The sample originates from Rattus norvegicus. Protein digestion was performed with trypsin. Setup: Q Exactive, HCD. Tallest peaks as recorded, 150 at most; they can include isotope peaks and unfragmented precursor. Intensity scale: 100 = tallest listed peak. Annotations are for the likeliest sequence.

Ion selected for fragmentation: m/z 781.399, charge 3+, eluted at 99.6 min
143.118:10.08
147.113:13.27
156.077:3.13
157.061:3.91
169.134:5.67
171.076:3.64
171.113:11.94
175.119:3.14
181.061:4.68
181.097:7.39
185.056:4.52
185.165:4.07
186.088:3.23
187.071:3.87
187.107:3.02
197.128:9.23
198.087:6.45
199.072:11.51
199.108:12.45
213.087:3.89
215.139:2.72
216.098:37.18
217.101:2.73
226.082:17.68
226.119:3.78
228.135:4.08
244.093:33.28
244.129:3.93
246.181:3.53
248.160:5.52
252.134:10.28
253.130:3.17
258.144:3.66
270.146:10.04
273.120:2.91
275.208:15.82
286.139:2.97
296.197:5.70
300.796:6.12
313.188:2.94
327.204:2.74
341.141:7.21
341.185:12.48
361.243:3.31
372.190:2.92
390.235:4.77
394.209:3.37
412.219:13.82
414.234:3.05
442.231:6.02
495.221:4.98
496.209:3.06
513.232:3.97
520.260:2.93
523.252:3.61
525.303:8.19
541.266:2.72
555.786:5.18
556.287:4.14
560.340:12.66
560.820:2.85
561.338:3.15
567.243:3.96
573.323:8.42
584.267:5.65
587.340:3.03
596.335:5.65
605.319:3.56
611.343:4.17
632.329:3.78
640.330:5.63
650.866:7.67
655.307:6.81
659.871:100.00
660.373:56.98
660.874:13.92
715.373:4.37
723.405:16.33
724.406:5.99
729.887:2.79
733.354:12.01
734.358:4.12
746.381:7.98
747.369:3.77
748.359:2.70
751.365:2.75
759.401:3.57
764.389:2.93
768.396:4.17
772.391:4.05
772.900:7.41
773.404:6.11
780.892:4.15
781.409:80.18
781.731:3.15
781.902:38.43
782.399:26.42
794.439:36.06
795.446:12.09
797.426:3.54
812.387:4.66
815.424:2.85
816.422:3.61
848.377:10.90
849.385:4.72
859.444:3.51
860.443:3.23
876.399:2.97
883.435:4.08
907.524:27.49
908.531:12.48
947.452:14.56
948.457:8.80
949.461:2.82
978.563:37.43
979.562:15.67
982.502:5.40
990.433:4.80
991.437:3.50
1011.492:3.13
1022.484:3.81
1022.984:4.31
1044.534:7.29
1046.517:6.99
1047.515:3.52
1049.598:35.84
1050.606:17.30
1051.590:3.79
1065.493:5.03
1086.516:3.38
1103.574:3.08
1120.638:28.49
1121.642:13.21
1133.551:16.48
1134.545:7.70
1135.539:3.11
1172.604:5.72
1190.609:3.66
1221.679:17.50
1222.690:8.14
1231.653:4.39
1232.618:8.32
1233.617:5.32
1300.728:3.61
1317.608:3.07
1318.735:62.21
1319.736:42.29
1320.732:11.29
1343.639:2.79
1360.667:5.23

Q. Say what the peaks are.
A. 147.113 y1 +K | 248.160 y2 +T | 361.243 y3 +L | 573.323 y5 +PD | 733.354 y6 +C[Carbamidomethyl] | 848.377 y7 +D | 947.452 y8 +V | 1046.517 y9 +V | 1133.551 y10 +S | 1232.618 y11 +V | 1360.667 y12 +Q | 1022.484 y18++ | 171.113 b2 +GL | 414.234 b4 +KD | 746.381 b7 +NFA | 883.435 b8 +H | 982.502 b9 +V | 555.786 b10++ +Q | 605.319 b11++ +V | 1343.639 y12-NH3 | 199.108 b4-NH3++ | 640.330 b12-NH3++ | 143.118 a2 | 556.287 b10++ M+1 | 734.358 y6 M+1 | 849.385 y7 M+1 | 948.457 y8 M+1 | 949.461 y8 M+2 | 1022.984 y18++ M+1 | 1047.515 y9 M+1 | 1134.545 y10 M+1 | 1135.539 y10 M+2 | 1233.617 y11 M+1

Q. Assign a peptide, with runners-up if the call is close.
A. GLKDNFAHVQVSVVDC[Carbamidomethyl]PDLTK (99%)

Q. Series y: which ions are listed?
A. y1, y2, y3, y5, y6, y7, y8, y9, y10, y11, y12 and y18.

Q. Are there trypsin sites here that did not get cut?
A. 1 found, after K3.

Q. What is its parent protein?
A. Ester hydrolase C11orf54 homolog (Q5U2Q3), residues 23 to 43 (other genes whose proteins hold it: 2).

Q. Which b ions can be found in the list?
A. b2, b4, b7, b8, b9, b10 and b11.